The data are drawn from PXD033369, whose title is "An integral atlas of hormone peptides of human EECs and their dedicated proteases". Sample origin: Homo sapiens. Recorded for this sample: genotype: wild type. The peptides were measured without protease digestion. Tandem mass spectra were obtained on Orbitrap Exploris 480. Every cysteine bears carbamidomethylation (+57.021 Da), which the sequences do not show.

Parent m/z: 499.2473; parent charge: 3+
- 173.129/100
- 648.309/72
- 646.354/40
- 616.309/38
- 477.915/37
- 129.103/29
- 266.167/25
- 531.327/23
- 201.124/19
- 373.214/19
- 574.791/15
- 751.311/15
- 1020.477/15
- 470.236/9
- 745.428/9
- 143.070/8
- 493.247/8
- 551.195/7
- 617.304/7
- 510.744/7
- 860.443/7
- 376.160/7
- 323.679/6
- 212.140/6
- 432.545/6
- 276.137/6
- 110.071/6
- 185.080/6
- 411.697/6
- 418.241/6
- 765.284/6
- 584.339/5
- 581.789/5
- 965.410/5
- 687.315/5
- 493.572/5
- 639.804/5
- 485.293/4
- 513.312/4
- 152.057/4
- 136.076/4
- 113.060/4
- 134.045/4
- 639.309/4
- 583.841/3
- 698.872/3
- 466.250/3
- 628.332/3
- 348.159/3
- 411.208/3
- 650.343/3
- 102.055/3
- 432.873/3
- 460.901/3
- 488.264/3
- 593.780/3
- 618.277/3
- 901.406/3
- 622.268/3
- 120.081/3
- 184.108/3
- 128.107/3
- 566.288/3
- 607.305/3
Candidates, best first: {"SIM[Oxidation]KCDVDIRKD": 0.99}
Modified residues: oxidation on M3 | Molecular formula: C60H106N18O22S2 | Precursor mass error: +2.0 ppm | Precursor neutral mass: 1494.720 Da
Explained peaks: 134.045 -> y1+ | 173.129 -> a2+ | 201.124 -> b2+ | 266.167 -> y4++ | 276.137 -> internal M[Oxidation]K | 323.679 -> y5++ | 348.159 -> b3+ | 373.214 -> y6++ | 376.160 -> b6++ | 418.241 -> y3+ | 432.545 -> y10+++ | 470.236 -> y11+++ | 477.915 -> prec-CH4SO+++ | 493.247 -> prec-H2O+++ | 493.572 -> prec-NH3+++ | 510.744 -> y8++ | 513.312 -> y4-H2O+ | 531.327 -> y4+ | 551.195 -> internal M[Oxidation]KCD | 574.791 -> y9++ | 616.309 -> y10-CH4SO++ | 618.277 -> b5-H2O+ | 639.309 -> y10-H2O++ | 646.354 -> y5+ | 648.309 -> y10++ | 687.315 -> b6-CH4SO+ | 745.428 -> y6+ | 751.311 -> b6+ | 860.443 -> y7+ | 901.406 -> b8-CH4SO+ | 965.410 -> b8+ | 1020.477 -> y8+